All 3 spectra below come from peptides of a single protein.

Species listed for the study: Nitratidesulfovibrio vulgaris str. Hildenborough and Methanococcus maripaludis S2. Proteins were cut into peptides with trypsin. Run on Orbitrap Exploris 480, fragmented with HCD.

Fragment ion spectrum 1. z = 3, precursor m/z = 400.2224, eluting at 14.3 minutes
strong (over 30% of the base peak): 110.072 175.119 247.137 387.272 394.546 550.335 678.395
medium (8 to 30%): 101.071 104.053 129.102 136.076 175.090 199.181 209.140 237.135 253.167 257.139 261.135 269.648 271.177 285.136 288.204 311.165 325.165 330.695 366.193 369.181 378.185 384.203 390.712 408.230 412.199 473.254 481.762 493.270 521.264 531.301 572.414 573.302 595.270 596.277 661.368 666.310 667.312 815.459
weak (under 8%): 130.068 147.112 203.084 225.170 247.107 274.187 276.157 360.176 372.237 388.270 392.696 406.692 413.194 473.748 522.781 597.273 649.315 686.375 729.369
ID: HVFHQYVLR
Posterior probability: 99%
Fragment assignments: 110.072 [imm(H)] | 550.335 [y4] | 678.395 [y5] | 394.546 [precursor-NH3³⁺] | 387.272 [y3] | 175.119 [y1] | 101.071 [imm(Q)] | 366.193 [b3-H2O] | 384.203 [b3] | 325.165 [b5²⁺] | 288.204 [y2] | 408.230 [y6²⁺] | 237.135 [b2] | 661.368 [y5-NH3] | 209.140 [a2] | 521.264 [b4] | 261.135 [b4²⁺] | 493.270 [a4] | 285.136 [int(FH)] | 136.076 [imm(Y)] | 271.177 [y2-NH3] | 815.459 [y6] | 257.139 [int(FH-CO)] | 531.301 [y8²⁺] | 481.762 [y7²⁺] | 473.254 [y7-NH3²⁺] | 522.781 [y8-NH3²⁺] | 406.692 [b6²⁺] | 413.194 [int(FHQ)]

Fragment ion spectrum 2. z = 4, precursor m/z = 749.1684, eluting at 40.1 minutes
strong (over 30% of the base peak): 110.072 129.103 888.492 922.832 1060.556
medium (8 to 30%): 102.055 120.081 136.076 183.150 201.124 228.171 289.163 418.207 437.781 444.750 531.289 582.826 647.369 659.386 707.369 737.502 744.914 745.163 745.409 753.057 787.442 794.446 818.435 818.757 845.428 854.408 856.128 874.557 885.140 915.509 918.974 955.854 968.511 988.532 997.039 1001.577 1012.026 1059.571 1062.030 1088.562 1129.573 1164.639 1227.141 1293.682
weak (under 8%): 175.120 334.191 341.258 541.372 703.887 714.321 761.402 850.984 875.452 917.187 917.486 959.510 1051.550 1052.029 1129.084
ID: KVLSLPVHPSVSLDDIEYITQKIENR
Posterior probability: 99%
Fragment assignments: 1060.556 [y18²⁺] | 888.492 [y7] | 922.832 [y24³⁺] | 110.072 [imm(H)] | 136.076 [imm(Y)] | 707.369 [y18³⁺] | 818.435 [y21³⁺] | 874.557 [b8] | 794.446 [b15²⁺] | 915.509 [b17²⁺] | 737.502 [b7] | 745.163 [precursor-NH3⁴⁺ M+1] | 531.289 [y4] | 659.386 [y5] | 745.409 [precursor-NH3⁴⁺ M+2] | 955.854 [y25³⁺] | 1001.577 [y8] | 787.442 [y6] | 1164.639 [y9] | 437.781 [b8²⁺] | 289.163 [y2] | 918.974 [y15²⁺] | 744.914 [precursor-NH3⁴⁺] | 1012.026 [y17²⁺] | 885.140 [y23³⁺] | 753.057 [y19³⁺] | 444.750 [y7²⁺] | 968.511 [y16²⁺] | 418.207 [y3] | 228.171 [b2] | 988.532 [b18-NH3²⁺] | 582.826 [y9²⁺] | 1293.682 [y10] | 1227.141 [y21²⁺] | 102.055 [imm(E)] | 997.039 [b18²⁺] | 856.128 [y22³⁺] | 201.124 [int(LS)] | 541.372 [b5] | 850.984 [b16²⁺] | 959.510 [y16-H2O²⁺] | 761.402 [y12²⁺] | 1129.084 [y19²⁺] | 875.452 [y14²⁺] | 341.258 [b3] | 703.887 [y11²⁺] | 1052.029 [y18-NH3²⁺] | 1051.550 [y18-H2O²⁺] | 334.191 [int(PVH)] | 175.120 [y1]

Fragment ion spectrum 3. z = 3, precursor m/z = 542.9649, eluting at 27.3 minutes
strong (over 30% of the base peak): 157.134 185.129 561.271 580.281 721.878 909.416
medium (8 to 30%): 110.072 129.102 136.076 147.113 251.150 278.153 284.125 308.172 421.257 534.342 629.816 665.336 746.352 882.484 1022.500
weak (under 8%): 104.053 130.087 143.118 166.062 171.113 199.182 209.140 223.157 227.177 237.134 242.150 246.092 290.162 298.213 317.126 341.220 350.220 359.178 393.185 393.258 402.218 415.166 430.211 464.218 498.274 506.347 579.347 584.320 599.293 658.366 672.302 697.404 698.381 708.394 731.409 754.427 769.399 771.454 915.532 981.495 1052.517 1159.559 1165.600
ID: AIIAVHLYGQPADMK
Posterior probability: 99%
Fragment assignments: 157.134 [a2] | 909.416 [y8] | 561.271 [y5] | 185.129 [b2] | 721.878 [y13²⁺] | 580.281 [y10²⁺] | 1022.500 [y9] | 278.153 [y2] | 421.257 [int(IAVH)] | 110.072 [imm(H)] | 746.352 [y7] | 129.102 [y1-H2O] | 308.172 [int(AVH)] | 284.125 [int(PAD)] | 147.113 [y1] | 665.336 [y12²⁺] | 136.076 [imm(Y)] | 629.816 [y11²⁺] | 251.150 [int(HL)] | 393.185 [y3] | 1159.559 [y10] | 237.134 [int(VH)] | 104.053 [imm(M)] | 130.087 [y1-NH3] | 223.157 [int(HL-CO)] | 298.213 [b3] | 199.182 [int(II-CO)] | 350.220 [int(VHL)] | 415.166 [int(PADM)] | 464.218 [y4] | 143.118 [int(AV-CO)] | 672.302 [y6-NH3] | 171.113 [int(AV)] | 227.177 [int(II)] | 209.140 [int(VH-CO)]

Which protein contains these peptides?
DegT/DnrJ/EryC1/StrS aminotransferase (aspB-like1, Q6M0C0, Methanococcus maripaludis).

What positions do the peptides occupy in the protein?
AIIAVHLYGQPADMK (121-135), HVFHQYVLR (274-282), KVLSLPVHPSVSLDDIEYITQKIENR (338-363).

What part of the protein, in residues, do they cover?
50 of 367 residues (14%).